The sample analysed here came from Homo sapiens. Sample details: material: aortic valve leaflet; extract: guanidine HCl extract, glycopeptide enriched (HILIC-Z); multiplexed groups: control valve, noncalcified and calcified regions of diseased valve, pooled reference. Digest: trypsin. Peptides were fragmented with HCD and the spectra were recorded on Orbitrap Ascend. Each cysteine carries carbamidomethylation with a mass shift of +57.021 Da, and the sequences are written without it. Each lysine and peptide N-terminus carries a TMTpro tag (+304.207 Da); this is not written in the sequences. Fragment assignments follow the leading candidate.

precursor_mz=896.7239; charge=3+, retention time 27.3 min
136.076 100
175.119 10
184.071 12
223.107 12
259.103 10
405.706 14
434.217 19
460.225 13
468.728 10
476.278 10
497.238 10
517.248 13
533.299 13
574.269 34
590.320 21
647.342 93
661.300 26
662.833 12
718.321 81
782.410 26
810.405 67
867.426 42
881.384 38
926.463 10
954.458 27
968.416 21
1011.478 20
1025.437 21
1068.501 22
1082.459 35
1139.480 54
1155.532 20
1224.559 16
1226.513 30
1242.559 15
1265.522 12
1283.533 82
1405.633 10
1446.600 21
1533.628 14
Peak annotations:
  175.119 y(1) +R
  460.225 y(6)
  517.248 y(7) +G
  574.269 y(8) +G
  661.300 y(9) +S
  718.321 y(10) +G
  881.384 y(11) +Y
  968.416 y(12) +S
  1025.437 y(13) +G
  1082.459 y(14) +G
  1139.480 y(15) +G
  1226.513 y(16) +S
  1283.533 y(17) +G
  1446.600 y(18) +Y
  1533.628 y(19) +S
  476.278 b(3) +GGG
  533.299 b(4) +G
  590.320 b(5) +G
  647.342 b(6) +G
  810.405 b(7) +Y
  867.426 b(8) +G
  954.458 b(9) +S
  1011.478 b(10) +G
  1068.501 b(11) +G
  1155.532 b(12) +S
  1242.559 b(13) +S
  1405.633 b(14) +Y
  1265.522 y(17)-H2O
  1224.559 b(13)-H2O
  782.410 a(7)
  926.463 a(9)
  259.103 internal-GSGG
  136.076 Imm-Y
Possible peptides:
- GGGGGGYGSGGSSYGSGGGSYGSGGGGGGGR [99%]
Chemical formula: C101[13C]7H159N35[15N]2O44
Calculated mass: 2687.1517 Da
Mass error: -0.7 ppm
Bond coverage: 24 of 30
Protein's organism: Homo sapiens
Order taken from the database: G1-G3